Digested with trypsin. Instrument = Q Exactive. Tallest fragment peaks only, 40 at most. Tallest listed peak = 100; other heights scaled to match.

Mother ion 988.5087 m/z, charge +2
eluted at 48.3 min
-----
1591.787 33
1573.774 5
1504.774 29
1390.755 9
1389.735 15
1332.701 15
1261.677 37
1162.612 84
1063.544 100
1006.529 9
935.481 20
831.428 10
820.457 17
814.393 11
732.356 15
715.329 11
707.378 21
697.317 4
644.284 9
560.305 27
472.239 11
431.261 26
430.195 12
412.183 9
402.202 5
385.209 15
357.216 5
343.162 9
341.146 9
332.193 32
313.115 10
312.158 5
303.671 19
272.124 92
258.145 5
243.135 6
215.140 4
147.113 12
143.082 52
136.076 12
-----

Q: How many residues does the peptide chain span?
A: Residues: 20.

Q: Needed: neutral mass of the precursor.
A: It comes to 1975.003 Da, via (m/z − 1.00728) × 2.

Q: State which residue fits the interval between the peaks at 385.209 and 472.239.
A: The observed gap, 87.030, agrees with the residue mass of serine (S), 87.032.

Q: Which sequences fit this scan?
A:
1. AAELSN[+0.9840]GAVVGADLFEVGQK, 99%

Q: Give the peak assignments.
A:
147.113 y1+
332.193 y3+
431.261 y4+
560.305 y5+
707.378 y6+
820.457 y7+
935.481 y8+
1006.529 y9+
1063.544 y10+
1162.612 y11+
1261.677 y12+
1332.701 y13+
1389.735 y14+
1504.774 y15+
1591.787 y16+
143.082 b2+
272.124 b3+
385.209 b4+
472.239 b5+
644.284 b7+
715.329 b8+
814.393 b9+
258.145 y2-NH3+
1573.774 y16-H2O+
697.317 b8-H2O+
357.216 a4+
215.140 internal EL-CO
243.135 internal EL
343.162 internal N[+0.9840]GAV

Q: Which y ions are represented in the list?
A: y1, y3, y4, y5, y6, y7, y8, y9, y10, y11, y12, y13, y14, y15 and y16.

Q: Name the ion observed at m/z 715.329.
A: m/z 715.329 = b8+; the first 8 residues (AAELSNGA), charge 1+.